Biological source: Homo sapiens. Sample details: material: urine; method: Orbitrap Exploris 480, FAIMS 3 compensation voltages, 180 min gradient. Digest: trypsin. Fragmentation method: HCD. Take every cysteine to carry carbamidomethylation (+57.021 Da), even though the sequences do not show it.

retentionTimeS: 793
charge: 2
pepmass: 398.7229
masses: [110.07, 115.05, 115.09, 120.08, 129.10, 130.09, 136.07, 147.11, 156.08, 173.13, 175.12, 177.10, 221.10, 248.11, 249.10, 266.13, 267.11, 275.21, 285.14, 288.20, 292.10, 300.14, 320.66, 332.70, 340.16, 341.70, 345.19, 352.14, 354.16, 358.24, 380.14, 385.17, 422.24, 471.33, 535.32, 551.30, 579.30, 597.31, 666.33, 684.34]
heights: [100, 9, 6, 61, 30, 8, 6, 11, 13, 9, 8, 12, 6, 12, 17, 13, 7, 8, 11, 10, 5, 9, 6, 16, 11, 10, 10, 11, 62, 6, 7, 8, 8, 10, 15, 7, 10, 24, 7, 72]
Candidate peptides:
  GGFLM(ox)KK (high)
PTMs: oxidation on M5
Formula: C36H61N9O9S
Bond coverage: 5 of 6
Precursor neutral mass: 795.431 Da
Peptide ends: one end was not made by the enzyme
Assignments: 147.11: y1; 275.21: y2; 422.24: y3; 535.32: y4; 341.70: y5 2+; 115.05: b2; 129.10: y1-H2O; 130.09: y1-NH3; 358.24: y3-CH4SO; 471.33: y4-CH4SO; 120.08: imm. F